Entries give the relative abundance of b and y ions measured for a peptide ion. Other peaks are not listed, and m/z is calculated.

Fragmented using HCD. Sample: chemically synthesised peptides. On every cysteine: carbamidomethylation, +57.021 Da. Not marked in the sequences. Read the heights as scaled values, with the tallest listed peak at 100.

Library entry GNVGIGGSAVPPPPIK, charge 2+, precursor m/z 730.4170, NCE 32
Peak: 147.113, Intensity: 1 = y1
Peak: 172.072, Intensity: 20 = b2
Peak: 271.140, Intensity: 7 = b3
Peak: 328.162, Intensity: 16 = b4
Peak: 357.250, Intensity: 4 = y3
Peak: 441.246, Intensity: 6 = b5
Peak: 454.302, Intensity: 21 = y4
Peak: 551.355, Intensity: 17 = y5
Peak: 648.408, Intensity: 100 = y6
Peak: 713.358, Intensity: 1 = b9
Peak: 747.476, Intensity: 5 = y7
Peak: 812.426, Intensity: 2 = b10
Peak: 818.513, Intensity: 3 = y8
Peak: 905.545, Intensity: 3 = y9
Peak: 962.567, Intensity: 8 = y10
Peak: 1019.588, Intensity: 34 = y11
Peak: 1132.672, Intensity: 4 = y12
Peak: 1189.694, Intensity: 10 = y13

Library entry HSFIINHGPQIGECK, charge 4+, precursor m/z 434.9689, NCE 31
Peak: 147.113, Intensity: 37 = y1
Peak: 225.098, Intensity: 37 = b2
Peak: 247.107, Intensity: 5 = y4++
Peak: 307.143, Intensity: 59 = y2
Peak: 372.167, Intensity: 34 = b3
Peak: 425.222, Intensity: 4 = b7++
Peak: 436.186, Intensity: 6 = y3
Peak: 453.733, Intensity: 56 = b8++
Peak: 485.251, Intensity: 37 = b4
Peak: 493.208, Intensity: 100 = y4
Peak: 502.259, Intensity: 16 = b9++
Peak: 513.245, Intensity: 4 = y9++
Peak: 566.288, Intensity: 46 = b10++
Peak: 570.267, Intensity: 4 = y10++
Peak: 598.335, Intensity: 4 = b5
Peak: 606.292, Intensity: 24 = y5
Peak: 712.378, Intensity: 15 = b6
Peak: 888.424, Intensity: 5 = y8

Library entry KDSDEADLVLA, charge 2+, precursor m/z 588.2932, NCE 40
Peak: 203.139, Intensity: 73 = y2
Peak: 244.129, Intensity: 16 = b2
Peak: 331.161, Intensity: 5 = b3
Peak: 446.188, Intensity: 23 = b4
Peak: 575.231, Intensity: 16 = b5
Peak: 646.268, Intensity: 28 = b6
Peak: 761.295, Intensity: 100 = b7
Peak: 874.379, Intensity: 55 = b8
Peak: 973.447, Intensity: 21 = b9

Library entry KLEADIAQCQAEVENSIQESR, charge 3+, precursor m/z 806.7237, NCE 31
Peak: 175.119, Intensity: 27 = y1
Peak: 242.186, Intensity: 6 = b2
Peak: 262.151, Intensity: 39 = y2
Peak: 371.229, Intensity: 10 = b3
Peak: 391.194, Intensity: 23 = y3
Peak: 435.240, Intensity: 12 = b8++
Peak: 442.266, Intensity: 11 = b4
Peak: 515.255, Intensity: 15 = b9++
Peak: 519.252, Intensity: 58 = y4
Peak: 557.293, Intensity: 24 = b5
Peak: 579.285, Intensity: 8 = b10++
Peak: 614.803, Intensity: 21 = b11++
Peak: 632.336, Intensity: 23 = y5
Peak: 670.377, Intensity: 55 = b6
Peak: 719.368, Intensity: 37 = y6
Peak: 741.414, Intensity: 45 = b7
Peak: 833.411, Intensity: 72 = y7
Peak: 869.473, Intensity: 49 = b8
Peak: 962.454, Intensity: 100 = y8
Peak: 1029.503, Intensity: 18 = b9
Peak: 1061.522, Intensity: 62 = y9
Peak: 1157.562, Intensity: 11 = b10
Peak: 1190.565, Intensity: 37 = y10
Peak: 1228.599, Intensity: 8 = b11
Peak: 1261.602, Intensity: 30 = y11
Peak: 1357.642, Intensity: 13 = b12
Peak: 1389.661, Intensity: 6 = y12
Peak: 1549.691, Intensity: 5 = y13

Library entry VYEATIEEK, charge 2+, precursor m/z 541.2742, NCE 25
Peak: 263.139, Intensity: 37 = b2
Peak: 276.155, Intensity: 3 = y2
Peak: 392.182, Intensity: 8 = b3
Peak: 405.198, Intensity: 5 = y3
Peak: 463.219, Intensity: 2 = b4
Peak: 491.740, Intensity: 11 = y8++
Peak: 518.282, Intensity: 4 = y4
Peak: 619.330, Intensity: 11 = y5
Peak: 690.367, Intensity: 30 = y6
Peak: 819.409, Intensity: 100 = y7
Peak: 982.473, Intensity: 27 = y8

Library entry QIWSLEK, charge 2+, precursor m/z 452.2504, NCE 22
Peak: 147.113, Intensity: 19 = y1
Peak: 242.150, Intensity: 17 = b2
Peak: 276.155, Intensity: 21 = y2
Peak: 331.679, Intensity: 54 = y5++
Peak: 388.221, Intensity: 2 = y6++
Peak: 389.239, Intensity: 21 = y3
Peak: 476.271, Intensity: 89 = y4
Peak: 662.351, Intensity: 100 = y5
Peak: 757.388, Intensity: 4 = b6
Peak: 775.435, Intensity: 7 = y6

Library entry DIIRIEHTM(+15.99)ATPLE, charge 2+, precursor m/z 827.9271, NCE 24
Peak: 148.060, Intensity: 8 = y1
Peak: 229.118, Intensity: 1 = b2
Peak: 261.145, Intensity: 5 = y2
Peak: 358.197, Intensity: 100 = y3
Peak: 459.245, Intensity: 12 = y4
Peak: 498.303, Intensity: 2 = b4
Peak: 563.290, Intensity: 7 = b9++
Peak: 598.808, Intensity: 17 = b10++
Peak: 611.388, Intensity: 2 = b5
Peak: 649.332, Intensity: 51 = b11++
Peak: 677.317, Intensity: 1 = y6
Peak: 697.858, Intensity: 7 = b12++
Peak: 740.430, Intensity: 18 = b6
Peak: 754.401, Intensity: 44 = b13++
Peak: 770.414, Intensity: 4 = y13++
Peak: 778.365, Intensity: 4 = y7
Peak: 877.489, Intensity: 11 = b7
Peak: 915.424, Intensity: 4 = y8
Peak: 978.537, Intensity: 5 = b8
Peak: 1125.572, Intensity: 5 = b9
Peak: 1196.609, Intensity: 6 = b10
Peak: 1297.657, Intensity: 33 = b11